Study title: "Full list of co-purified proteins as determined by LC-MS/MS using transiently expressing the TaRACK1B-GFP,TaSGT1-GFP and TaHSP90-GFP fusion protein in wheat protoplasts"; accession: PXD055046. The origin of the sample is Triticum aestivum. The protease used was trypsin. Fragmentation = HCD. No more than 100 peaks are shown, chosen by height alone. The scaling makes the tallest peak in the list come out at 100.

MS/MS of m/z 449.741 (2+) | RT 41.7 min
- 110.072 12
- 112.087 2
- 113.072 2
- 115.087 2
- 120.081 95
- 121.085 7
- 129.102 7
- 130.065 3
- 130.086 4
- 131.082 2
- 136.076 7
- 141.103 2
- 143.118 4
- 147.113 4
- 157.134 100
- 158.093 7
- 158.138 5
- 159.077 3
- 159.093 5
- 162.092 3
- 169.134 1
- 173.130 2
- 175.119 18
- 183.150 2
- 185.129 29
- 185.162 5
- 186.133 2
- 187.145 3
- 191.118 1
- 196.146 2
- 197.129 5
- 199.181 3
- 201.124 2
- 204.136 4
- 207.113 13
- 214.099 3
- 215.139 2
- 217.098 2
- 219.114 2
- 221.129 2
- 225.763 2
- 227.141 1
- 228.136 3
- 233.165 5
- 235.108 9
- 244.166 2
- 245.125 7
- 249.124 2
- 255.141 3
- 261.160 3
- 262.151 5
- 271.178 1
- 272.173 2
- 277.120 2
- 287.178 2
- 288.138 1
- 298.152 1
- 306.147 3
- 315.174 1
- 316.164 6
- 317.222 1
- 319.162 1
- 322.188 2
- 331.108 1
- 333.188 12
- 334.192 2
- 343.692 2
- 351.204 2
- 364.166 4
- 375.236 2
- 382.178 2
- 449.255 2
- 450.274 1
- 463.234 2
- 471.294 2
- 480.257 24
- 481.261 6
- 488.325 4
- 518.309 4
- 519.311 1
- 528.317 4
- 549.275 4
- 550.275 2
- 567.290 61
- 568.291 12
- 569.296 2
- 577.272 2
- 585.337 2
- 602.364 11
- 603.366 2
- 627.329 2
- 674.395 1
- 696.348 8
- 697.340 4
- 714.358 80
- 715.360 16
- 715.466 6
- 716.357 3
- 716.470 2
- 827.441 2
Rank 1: ALFSFASR
Match probability: 0.99
Chemical formula: C42H63N11O11
Calculated mass: 897.4709 Da
Bonds covered: 7 of 7
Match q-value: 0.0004
Order not fixed by the main ion series: none
Labelled peaks:
m/z 157.134: a2
m/z 120.081: F immonium
m/z 714.358: y6
m/z 567.290: y5
m/z 185.129: b2
m/z 480.257: y4
m/z 175.119: y1
m/z 715.360: y6 M+1
m/z 207.113: int FS-CO
m/z 568.291: y5 M+1
m/z 333.188: y3
m/z 235.108: int FS
m/z 696.348: y6-H2O
m/z 121.085: F immonium M+1
m/z 158.093: y1-NH3
m/z 245.125: y2-NH3
m/z 481.261: y4 M+1
m/z 316.164: y3-NH3
m/z 158.138: a2 M+1
m/z 233.165: int LF-CO
m/z 262.151: y2
m/z 364.166: int FSF-H2O
m/z 549.275: y5-H2O
m/z 159.077: int AS
m/z 261.160: int LF
m/z 306.147: int SFA
m/z 569.296: y5 M+2
m/z 334.192: y3 M+1
m/z 186.133: b2 M+1
m/z 112.087: R-NH3 immonium
m/z 382.178: int FSF
m/z 827.441: y7
m/z 463.234: y4-NH3
m/z 217.098: int FS-H2O
m/z 219.114: int FA
m/z 550.275: y5-H2O M+1
m/z 131.082: int AS-CO
m/z 191.118: int FA-CO
m/z 315.174: y3-H2O